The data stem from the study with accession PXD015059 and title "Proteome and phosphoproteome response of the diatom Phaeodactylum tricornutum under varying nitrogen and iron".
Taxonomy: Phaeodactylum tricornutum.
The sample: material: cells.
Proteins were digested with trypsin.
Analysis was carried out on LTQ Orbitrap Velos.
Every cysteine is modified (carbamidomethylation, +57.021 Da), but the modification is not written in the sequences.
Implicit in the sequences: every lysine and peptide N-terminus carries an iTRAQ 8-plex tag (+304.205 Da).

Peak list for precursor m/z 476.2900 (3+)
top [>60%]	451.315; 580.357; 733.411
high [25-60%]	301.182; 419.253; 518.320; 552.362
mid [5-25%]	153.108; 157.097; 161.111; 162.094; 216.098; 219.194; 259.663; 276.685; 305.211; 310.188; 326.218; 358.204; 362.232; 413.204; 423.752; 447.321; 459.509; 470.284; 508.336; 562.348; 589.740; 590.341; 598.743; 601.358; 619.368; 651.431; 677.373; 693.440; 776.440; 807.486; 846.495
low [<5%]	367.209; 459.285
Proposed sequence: NVTNLEK picked at isotope +1 (90%) or EVSGVVTK (5%)
Modifications: only the fixed ones | Backbone bonds with an ion: 6 of 6 | Observed mass: 1425.848 Da (M+1 peak) | Order not fixed by the main ion series: none
Fragment ions (first sequence): 451.315 (y1), 580.357 (y2), 733.411 (b4), 518.320 (b2), 419.253 (b1), 807.486 (y4), 693.440 (y3), 619.368 (b3), 846.495 (b5), 562.348 (y2-H2O), 305.211 (cleaved tag), 601.358 (b3-H2O), 216.098 (int(TN))